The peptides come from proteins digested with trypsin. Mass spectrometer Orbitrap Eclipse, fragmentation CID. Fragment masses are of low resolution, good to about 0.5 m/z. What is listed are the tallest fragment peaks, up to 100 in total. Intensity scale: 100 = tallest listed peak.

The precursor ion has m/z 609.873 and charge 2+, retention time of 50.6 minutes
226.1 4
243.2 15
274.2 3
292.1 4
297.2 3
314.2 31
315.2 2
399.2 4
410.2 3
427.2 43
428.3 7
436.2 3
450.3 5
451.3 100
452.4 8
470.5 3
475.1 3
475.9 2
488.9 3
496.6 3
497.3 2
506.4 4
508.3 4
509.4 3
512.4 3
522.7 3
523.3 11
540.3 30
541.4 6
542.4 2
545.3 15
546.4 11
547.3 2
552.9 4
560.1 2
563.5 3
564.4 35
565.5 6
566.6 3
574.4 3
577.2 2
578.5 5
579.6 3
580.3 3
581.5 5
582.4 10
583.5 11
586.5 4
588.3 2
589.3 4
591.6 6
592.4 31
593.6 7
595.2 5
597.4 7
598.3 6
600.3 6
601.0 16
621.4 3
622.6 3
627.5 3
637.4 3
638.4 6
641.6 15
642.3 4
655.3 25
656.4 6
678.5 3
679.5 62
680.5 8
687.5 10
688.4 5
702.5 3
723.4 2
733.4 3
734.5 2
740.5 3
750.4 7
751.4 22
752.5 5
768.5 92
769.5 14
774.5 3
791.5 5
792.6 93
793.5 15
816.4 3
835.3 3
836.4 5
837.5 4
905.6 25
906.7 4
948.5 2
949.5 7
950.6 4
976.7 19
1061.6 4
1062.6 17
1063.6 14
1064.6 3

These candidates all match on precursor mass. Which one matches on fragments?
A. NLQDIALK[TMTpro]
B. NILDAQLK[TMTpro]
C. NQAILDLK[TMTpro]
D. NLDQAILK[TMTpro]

Choice C, NQAILDLK[TMTpro]. Matched b and y fragment ions: 6 for A, 6 for B, 14 for C and 7 for D.

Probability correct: 99%
Assignments: 451.3 = y1; 792.6 = y4; 768.5 = b7; 679.5 = y3; 427.2 = b4; 564.4 = y2; 314.2 = b3; 540.3 = b5; 655.3 = b6; 905.6 = y5; 751.4 = b7-NH3; 976.7 = y6; 601.0 = precursor-H2O++; 793.5 = y4 iso1; 243.2 = b2; 769.5 = b7 iso1; 523.3 = b5-NH3; 680.5 = y3 iso1; 452.4 = y1 iso1; 750.4 = b7-H2O; 428.3 = b4 iso1; 565.5 = y2 iso1; 656.4 = b6 iso1; 541.4 = b5 iso1; 638.4 = b6-NH3; 752.5 = b7-NH3 iso1; 906.7 = y5 iso1; 226.1 = b2-NH3; 410.2 = b4-NH3; 637.4 = b6-H2O; 297.2 = b3-NH3; 774.5 = y4-H2O